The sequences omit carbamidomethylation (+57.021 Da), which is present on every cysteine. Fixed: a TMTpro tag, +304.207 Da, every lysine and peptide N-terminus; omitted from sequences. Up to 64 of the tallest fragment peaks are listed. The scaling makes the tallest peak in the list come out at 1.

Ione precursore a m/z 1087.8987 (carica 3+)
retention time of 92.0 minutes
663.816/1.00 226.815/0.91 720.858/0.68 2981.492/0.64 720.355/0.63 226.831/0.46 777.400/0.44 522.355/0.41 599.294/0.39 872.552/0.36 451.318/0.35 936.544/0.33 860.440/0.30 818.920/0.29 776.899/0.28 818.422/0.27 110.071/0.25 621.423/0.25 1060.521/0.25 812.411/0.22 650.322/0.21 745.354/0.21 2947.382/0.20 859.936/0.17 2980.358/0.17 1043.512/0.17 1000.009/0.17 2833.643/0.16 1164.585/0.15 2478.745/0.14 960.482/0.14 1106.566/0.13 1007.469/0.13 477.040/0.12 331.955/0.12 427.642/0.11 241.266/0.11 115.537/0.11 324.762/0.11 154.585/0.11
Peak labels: 451.318 -> y1 +K, 522.355 -> y2 +A, 621.423 -> y3 +V, 936.544 -> y6 +PAM(ox), 812.411 -> b5, 1060.521 -> b7 +FT, 599.294 -> b8(2+) +H, 663.816 -> b9(2+) +E, 720.355 -> b10(2+) +L, 776.899 -> b11(2+) +L, 872.552 -> y6-CH4SO, 818.422 -> b12-H2O(2+), 110.071 -> H immonium, 720.858 -> b10(2+)+i, 777.400 -> b11(2+)+i, 818.920 -> b12-H2O(2+)+i
Ranking:
1. SAAYDFTHELLTTLEVDDPAM(ox)VAK (0.90)
Molecular formula: C133[13C]14H231N29[15N]4O47S
Mass error: -0.9 ppm
Intensity explained: 55%
Bonds covered: 10 of 23
Order not shown by the fragments: S1-D5, F6-T7, T12-D18, P19-M21

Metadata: Proteolysis was carried out with trypsin. Mass spectrometer: Orbitrap Fusion Lumos.